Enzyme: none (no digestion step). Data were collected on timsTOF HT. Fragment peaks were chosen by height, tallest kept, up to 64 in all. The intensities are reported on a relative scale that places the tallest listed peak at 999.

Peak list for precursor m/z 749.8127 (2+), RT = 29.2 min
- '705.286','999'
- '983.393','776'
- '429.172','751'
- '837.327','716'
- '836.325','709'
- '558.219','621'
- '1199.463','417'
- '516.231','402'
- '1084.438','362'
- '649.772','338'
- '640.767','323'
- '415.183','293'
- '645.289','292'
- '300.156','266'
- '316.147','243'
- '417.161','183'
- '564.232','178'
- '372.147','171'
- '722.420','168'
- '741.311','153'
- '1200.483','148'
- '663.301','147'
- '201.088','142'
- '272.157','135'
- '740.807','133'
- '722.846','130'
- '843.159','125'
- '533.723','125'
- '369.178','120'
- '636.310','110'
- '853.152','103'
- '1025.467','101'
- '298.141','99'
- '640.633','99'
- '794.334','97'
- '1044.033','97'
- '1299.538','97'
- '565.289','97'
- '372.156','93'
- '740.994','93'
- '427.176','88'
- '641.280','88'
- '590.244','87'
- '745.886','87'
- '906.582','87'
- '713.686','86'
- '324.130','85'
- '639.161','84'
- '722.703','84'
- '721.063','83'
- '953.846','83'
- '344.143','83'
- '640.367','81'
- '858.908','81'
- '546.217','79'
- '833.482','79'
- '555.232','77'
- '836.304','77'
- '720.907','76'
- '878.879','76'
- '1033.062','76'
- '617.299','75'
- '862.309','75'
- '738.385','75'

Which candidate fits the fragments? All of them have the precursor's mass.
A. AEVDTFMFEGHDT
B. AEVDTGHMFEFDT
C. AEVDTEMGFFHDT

Choice A, AEVDTFMFEGHDT. Matches among the b and y ions: 15 for A, 8 for B and 9 for C.

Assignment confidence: 0.99
Assigned peaks: y6 (705.286); y8 (983.393); y4 (429.172); y7 iso1 (837.327); y7 (836.325); y5 (558.219); y10 (1199.463); b5 (516.231); y9 (1084.438); y11++ (649.772); y11-H2O++ (640.767); b4 (415.183); b6-H2O (645.289); b3 (300.156); y3 (372.147); p-NH3++ (741.311); b6 (663.301); b2 (201.088); a3 (272.157); p-H2O++ (740.807); y9-H2O++ (533.723); b7 (794.334); int EGH (324.130); y6-H2O++ (344.143)